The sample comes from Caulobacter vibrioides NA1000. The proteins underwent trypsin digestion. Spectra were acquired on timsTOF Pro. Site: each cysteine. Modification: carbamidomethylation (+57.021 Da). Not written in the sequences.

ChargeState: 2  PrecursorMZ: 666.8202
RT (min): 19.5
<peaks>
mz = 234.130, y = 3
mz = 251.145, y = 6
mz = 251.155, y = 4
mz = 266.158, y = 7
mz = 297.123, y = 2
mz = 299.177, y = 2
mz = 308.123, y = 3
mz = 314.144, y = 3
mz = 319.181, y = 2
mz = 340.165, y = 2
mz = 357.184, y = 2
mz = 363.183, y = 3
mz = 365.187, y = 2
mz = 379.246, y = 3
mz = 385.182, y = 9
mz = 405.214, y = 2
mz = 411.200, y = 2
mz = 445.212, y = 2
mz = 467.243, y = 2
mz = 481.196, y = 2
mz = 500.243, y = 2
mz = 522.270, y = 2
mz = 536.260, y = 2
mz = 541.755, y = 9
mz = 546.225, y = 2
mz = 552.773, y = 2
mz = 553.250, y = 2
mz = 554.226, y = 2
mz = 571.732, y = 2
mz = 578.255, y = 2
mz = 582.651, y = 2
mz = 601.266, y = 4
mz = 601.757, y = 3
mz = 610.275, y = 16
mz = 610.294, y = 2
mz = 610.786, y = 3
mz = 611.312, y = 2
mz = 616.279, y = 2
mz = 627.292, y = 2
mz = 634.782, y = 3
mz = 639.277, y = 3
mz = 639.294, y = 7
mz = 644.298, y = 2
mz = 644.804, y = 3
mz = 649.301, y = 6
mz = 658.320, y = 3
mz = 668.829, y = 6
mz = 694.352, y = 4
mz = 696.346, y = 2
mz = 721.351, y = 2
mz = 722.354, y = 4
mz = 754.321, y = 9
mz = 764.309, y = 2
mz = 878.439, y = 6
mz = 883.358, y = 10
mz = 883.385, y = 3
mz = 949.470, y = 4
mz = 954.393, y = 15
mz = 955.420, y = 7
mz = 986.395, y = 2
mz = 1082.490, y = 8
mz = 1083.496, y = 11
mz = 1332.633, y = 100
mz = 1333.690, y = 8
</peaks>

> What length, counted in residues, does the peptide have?
It has 11 residues.

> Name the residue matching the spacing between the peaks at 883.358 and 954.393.
That is a gap of 71.035, so it matches alanine (A) (residue mass 71.037).

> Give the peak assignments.
- b2, 251.16
- y3, 363.18
- b3, 379.25
- y9++, 541.76
- y10-H2O++, 601.27
- y10-NH3++, 601.76
- y10++, 610.28
- y5, 639.29
- parent-NH3++, 658.32
- b6, 694.35
- y6, 754.32
- y7, 883.36
- y8, 954.39
- y9, 1082.49
- parent, 1332.63

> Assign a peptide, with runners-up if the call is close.
LHKAEDFEGMR - firm, 99%

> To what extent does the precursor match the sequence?
Compared with the calculated m/z (666.8219), the error amounts to -2.5 ppm.